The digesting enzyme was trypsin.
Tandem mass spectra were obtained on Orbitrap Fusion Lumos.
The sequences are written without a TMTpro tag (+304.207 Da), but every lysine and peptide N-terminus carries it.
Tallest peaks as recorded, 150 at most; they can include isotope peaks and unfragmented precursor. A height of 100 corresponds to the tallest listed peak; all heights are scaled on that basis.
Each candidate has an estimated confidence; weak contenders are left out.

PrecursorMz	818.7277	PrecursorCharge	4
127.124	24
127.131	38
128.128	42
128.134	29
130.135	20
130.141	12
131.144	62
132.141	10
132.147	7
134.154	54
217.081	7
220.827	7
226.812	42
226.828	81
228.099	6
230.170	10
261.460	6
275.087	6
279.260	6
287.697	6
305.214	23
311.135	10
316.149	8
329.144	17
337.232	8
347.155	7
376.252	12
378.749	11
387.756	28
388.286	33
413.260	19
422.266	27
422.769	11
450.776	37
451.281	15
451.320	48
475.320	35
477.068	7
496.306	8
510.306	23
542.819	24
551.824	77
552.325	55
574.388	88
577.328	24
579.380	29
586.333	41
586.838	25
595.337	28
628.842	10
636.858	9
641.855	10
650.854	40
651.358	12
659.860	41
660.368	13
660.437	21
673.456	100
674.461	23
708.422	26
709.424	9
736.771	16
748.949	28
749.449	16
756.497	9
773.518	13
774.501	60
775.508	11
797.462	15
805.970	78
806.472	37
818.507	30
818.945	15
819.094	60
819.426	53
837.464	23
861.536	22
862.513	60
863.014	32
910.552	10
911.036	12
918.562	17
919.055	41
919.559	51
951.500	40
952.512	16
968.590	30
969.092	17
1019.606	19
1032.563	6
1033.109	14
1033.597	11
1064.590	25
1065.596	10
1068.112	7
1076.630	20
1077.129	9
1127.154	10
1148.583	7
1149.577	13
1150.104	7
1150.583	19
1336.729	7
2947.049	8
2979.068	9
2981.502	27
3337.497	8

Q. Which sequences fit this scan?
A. AVVVTSGTTSEVLLNKLNEEQK (confidence 99%)

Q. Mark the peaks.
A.
tag reporter	127.124
tag reporter	127.131
tag reporter	128.128
tag reporter	128.134
tag reporter	130.135
tag reporter	130.141
tag reporter	131.144
tag reporter	132.141
tag reporter	132.147
tag reporter	134.154
SE internal	217.081
cleaved tag	305.214
SEV internal	316.149
TSGT internal	347.155
b1	376.252
y1	451.320
b2	475.320
b3	574.388
y2	579.380
LNK internal	660.437
b4	673.456
b4 13C	674.461
y3	708.422
y3 13C	709.424
y7²⁺	748.949
y7²⁺ 13C	749.449
b5-H2O	756.497
LLNK internal	773.518
b5	774.501
b5 13C	775.508
y8-NH3²⁺	797.462
y8²⁺	805.970
y8²⁺ 13C	806.472
y4	837.464
b6	861.536
y9²⁺	862.513
y9²⁺ 13C	863.014
b7	918.562
y10²⁺	919.055
y10²⁺ 13C	919.559
y5	951.500
y5 13C	952.512
y11²⁺	968.590
y11²⁺ 13C	969.092
b8	1019.606
y12²⁺	1033.109
y6	1064.590
y6 13C	1065.596
y13-NH3²⁺	1068.112
y13²⁺	1076.630
y13²⁺ 13C	1077.129
y14²⁺	1127.154
b11	1336.729

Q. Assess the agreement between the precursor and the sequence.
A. The m/z calculates to 818.7287, so the error is -1.2 ppm.

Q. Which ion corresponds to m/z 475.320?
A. The peak at m/z 475.320 is the ion b2, which here means the first 2 residues (AV), charge 1+.

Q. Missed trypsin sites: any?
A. No cut occurred after K16, so the count is 1.